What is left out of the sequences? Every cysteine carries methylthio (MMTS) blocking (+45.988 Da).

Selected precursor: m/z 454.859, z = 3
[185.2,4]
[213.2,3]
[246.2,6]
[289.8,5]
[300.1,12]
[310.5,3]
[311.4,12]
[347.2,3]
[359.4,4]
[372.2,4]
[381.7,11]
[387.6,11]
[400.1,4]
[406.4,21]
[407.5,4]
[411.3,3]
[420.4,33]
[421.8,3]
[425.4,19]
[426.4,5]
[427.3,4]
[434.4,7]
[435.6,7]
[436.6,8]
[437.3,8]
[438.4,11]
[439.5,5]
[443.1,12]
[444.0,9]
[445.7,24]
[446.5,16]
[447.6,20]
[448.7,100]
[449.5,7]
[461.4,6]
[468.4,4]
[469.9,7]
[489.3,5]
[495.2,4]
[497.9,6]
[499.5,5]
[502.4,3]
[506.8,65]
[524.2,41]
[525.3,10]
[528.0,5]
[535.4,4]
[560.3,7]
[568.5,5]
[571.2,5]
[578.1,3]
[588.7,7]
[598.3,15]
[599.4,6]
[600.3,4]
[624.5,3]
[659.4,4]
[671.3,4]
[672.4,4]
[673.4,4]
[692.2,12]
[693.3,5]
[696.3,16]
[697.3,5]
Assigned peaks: 425.4 = y3, 524.2 = y4, 671.3 = y5, 578.1 = b4, 692.2 = b5, 420.4 = b6^2, 426.4 = y3+i, 525.3 = y4+i, 693.3 = b5+i
Leading candidate: HCYQNFVDYK
Match probability: 80%
Other candidates: none of these, probability 20%
Observed mass: 1361.555 Da

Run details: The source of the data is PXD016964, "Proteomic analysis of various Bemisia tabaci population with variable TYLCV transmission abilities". Species sampled: Bemisia tabaci. Conditions of this sample: material: whole adult insects; medium: cotton seedlings. Digestion of the proteins employed trypsin. Spectra were acquired on LTQ Orbitrap Velos. Fragments were measured at unit resolution, so match them within 0.5 m/z.